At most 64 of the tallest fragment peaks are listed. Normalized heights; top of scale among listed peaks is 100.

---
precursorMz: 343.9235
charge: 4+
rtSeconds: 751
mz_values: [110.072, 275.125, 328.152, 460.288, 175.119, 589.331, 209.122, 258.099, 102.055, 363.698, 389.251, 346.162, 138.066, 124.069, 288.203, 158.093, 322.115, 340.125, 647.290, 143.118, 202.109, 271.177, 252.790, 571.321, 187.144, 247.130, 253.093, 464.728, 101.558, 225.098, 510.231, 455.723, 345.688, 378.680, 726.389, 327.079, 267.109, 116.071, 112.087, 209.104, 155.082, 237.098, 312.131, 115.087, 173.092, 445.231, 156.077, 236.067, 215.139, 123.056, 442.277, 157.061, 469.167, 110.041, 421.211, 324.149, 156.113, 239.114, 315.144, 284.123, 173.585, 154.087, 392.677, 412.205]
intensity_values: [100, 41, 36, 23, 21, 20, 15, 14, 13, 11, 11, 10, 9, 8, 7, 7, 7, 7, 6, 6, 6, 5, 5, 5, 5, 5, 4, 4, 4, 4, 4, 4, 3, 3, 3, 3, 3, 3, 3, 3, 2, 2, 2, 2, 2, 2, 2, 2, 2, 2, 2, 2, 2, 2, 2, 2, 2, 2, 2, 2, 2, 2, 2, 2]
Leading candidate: HHAVSDHEATLR
Chance of being right: 0.99
Competing matches: none close
Modifications: none
Calculated monoisotopic mass: 1371.6644 Da
Mass error: +0.4 ppm
Cleavages seen: 10 of 11
Annotation:
175.119	y1
288.203	y2
389.251	y3
460.288	y4
589.331	y5
726.389	y6
363.698	y6(2+)
421.211	y7(2+)
464.728	y8(2+)
275.125	b2
138.066	b2(2+)
346.162	b3
173.585	b3(2+)
445.231	b4
647.290	b6
324.149	b6(2+)
392.677	b7(2+)
158.093	y1-17
271.177	y2-17
442.277	y4-18
571.321	y5-18
412.205	y7-18(2+)
455.723	y8-18(2+)
328.152	b3-18
315.144	b6-18(2+)
247.130	a2
155.082	int(AT-18)
173.092	int(AT)
187.144	int(TL-28)
209.104	int(HA)
215.139	int(TL)
225.098	int(DH-28)
239.114	int(HE-28)
253.093	int(DH)
267.109	int(HE)
322.115	int(SDH-18)
340.125	int(SDH)
469.167	int(SDHE)
102.055	imm(E)
110.072	imm(H)
112.087	imm(R-17)

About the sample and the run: The material is from Homo sapiens. The sample: strain: EBV-transformed B-lymphoblastoid cell line; material: cells; medium: RPMI with 10% fetal calf serum; extract: HLA-DQ bound peptides, anti-DQ affinity purification and acid elution; method: nano-LC C18, Q Exactive data-dependent acquisition, positive mode. Note that fragmentation was by HCD.